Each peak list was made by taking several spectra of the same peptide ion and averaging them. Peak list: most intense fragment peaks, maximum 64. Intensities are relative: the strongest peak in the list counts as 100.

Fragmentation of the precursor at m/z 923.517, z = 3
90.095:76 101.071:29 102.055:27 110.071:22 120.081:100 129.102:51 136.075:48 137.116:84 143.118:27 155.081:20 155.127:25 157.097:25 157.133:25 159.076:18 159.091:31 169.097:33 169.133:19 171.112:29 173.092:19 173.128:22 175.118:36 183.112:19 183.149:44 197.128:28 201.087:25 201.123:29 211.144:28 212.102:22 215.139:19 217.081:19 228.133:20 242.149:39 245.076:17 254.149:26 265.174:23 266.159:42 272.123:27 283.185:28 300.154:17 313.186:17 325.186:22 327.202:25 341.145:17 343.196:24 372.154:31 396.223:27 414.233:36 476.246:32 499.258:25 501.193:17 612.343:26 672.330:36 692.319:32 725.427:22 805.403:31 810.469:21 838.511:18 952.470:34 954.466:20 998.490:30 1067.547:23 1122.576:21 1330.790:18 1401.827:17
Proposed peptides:
- VGDNDNLSALAAILAGADK[Label:13C(6)15N(2)]LLLLTDQK[Label:13C(6)15N(2)] 0.90
Modifications: a heavy SILAC label on K19 and a heavy SILAC label on K27
Species: Escherichia coli
Order not fixed by the main ion series: V1-G2, N4-D5, N6-L14, G16-L20, T24-D25
Fragment assignments:
y1: 155.127
y2: 283.185
y4: 499.258
y5: 612.343
y6: 725.427
y7: 838.511
y12: 1330.790
y13: 1401.827
b2: 157.097
b3: 272.123
b5: 501.193
y1-H2O: 137.116
y2-H2O: 265.174
y2-NH3: 266.159
a2: 129.102
immonium Q: 101.071

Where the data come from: Sampled organism(s): Escherichia coli. Spectra were acquired by HCD fragmentation.